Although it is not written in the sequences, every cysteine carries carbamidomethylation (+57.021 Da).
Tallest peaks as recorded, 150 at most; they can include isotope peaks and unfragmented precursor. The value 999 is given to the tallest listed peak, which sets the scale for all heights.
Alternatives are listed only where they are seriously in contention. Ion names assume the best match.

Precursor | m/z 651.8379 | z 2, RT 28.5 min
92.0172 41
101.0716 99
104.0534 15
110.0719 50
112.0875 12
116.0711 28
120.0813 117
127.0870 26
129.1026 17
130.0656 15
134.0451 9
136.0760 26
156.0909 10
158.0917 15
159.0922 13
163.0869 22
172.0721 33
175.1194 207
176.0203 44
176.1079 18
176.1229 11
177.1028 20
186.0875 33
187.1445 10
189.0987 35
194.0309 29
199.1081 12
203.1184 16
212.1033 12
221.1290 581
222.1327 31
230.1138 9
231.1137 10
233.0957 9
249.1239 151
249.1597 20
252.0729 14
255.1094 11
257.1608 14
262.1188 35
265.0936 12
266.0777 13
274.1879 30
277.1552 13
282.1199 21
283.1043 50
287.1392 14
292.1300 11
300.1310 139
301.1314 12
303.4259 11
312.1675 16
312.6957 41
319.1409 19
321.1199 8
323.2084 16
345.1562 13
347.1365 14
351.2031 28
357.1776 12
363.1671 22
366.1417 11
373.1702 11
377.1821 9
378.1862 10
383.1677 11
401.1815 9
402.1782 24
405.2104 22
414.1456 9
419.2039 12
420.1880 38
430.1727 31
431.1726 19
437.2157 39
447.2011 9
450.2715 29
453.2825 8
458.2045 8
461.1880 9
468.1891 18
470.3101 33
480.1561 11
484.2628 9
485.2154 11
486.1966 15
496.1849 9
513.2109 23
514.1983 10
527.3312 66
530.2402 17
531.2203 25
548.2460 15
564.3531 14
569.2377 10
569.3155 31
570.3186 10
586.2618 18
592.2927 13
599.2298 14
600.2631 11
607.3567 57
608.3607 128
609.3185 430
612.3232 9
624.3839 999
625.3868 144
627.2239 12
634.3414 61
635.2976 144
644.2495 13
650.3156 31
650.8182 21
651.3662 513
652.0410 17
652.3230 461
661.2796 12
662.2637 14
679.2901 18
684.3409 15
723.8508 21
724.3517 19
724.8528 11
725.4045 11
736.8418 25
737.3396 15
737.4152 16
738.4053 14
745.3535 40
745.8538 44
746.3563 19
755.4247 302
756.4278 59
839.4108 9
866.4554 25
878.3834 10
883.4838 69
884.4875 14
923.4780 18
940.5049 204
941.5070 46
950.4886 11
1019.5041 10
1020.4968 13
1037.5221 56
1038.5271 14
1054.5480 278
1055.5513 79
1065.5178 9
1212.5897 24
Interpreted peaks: 175.1194 = y1, 274.1879 = y2, 470.3101 = y4, 527.3312 = y5, 624.3839 = y6, 312.6957 = y6²⁺, 755.4247 = y7, 883.4838 = y8, 940.5049 = y9, 1054.5480 = y10, 249.1239 = b2, 363.1671 = b3, 420.1880 = b4, 548.2460 = b5, 679.2901 = b6, 158.0917 = y1-NH3, 257.1608 = y2-NH3, 453.2825 = y4-NH3, 607.3567 = y6-NH3, 738.4053 = y7-NH3, 866.4554 = y8-NH3, 923.4780 = y9-NH3, 1037.5221 = y10-NH3, 231.1137 = b2-H2O, 345.1562 = b3-H2O, 402.1782 = b4-H2O, 530.2402 = b5-H2O, 531.2203 = b5-NH3, 661.2796 = b6-H2O, 662.2637 = b6-NH3, 221.1290 = a2, 172.0721 = NG internal, 186.0875 = GQ internal, 262.1188 = FN internal, 300.1310 = NGQ internal, 319.1409 = FNG internal, 351.2031 = PGPV internal, 431.1726 = NGQM internal, 447.2011 = FNGQ internal, 450.2715 = PGPVV internal, 101.0716 = immonium Q, 104.0534 = immonium M, 112.0875 = immonium R-NH3, 120.0813 = immonium F, 176.1229 = y1+i, 222.1327 = a2+i, 301.1314 = NGQ internal+i, 625.3868 = y6+i, 756.4278 = y7+i, 884.4875 = y8+i, 941.5070 = y9+i, 1038.5271 = y10-NH3+i, 1055.5513 = y10+i
Assignment: TFNGQMPGPVVR
Posterior probability: 0.99
Other contenders: -
Elemental formula: C57H91N17O16S
Calculated monoisotopic mass: 1301.6550 Da
Matched intensity: 57%
Bond coverage: 9 of 11
Taxon: Candidatus Nitrospira
Precursor neutral mass: 1301.661 Da
Cleavage: one end was not made by the enzyme
Stretches of unproven order: T1-F2, P9-V10

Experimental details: Sample: Candidatus Nitrospira inopinata. Digestion of the proteins employed trypsin. Mass spectrometer Q Exactive HF, fragmentation HCD.